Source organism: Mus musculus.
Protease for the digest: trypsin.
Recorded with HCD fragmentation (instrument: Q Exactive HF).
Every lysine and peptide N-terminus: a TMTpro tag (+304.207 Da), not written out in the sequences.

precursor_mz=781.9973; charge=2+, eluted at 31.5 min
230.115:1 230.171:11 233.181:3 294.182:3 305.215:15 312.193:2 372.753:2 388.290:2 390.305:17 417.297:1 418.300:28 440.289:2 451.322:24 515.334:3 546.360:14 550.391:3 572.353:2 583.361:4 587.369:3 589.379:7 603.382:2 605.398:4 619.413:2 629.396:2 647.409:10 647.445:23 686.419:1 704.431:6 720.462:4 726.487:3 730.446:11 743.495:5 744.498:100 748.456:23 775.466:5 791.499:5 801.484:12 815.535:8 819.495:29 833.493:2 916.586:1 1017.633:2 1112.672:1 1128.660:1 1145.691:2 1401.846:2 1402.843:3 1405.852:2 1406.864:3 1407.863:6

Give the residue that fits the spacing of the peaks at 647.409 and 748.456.
The gap is 101.047, which matches threonine (T), residue mass 101.048.

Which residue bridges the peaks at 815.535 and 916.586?
The residue matching the gap of 101.051 is threonine (T), residue mass 101.048.

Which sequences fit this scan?
IQTTAPPVK (confidence 0.99)

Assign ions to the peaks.
ion	m/z
QT internal	230.115
PPV internal	294.182
tag ion	305.215
y4++	372.753
a1	390.305
b1	418.300
y1	451.322
b2	546.360
y2	550.391
a3	619.413
b3-H2O	629.396
b3	647.409
y3	647.445
a4	720.462
y4-H2O	726.487
b4-H2O	730.446
y4	744.498
b4	748.456
a5	791.499
b5-H2O	801.484
y5	815.535
b5	819.495
y6	916.586
y7	1017.633
b8	1112.672
y8-NH3	1128.660
y8	1145.691

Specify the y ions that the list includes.
y1, y2, y3, y4, y5, y6, y7 and y8.

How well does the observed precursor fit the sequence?
The calculated value is m/z 781.9917, and the resulting error is +7.1 ppm.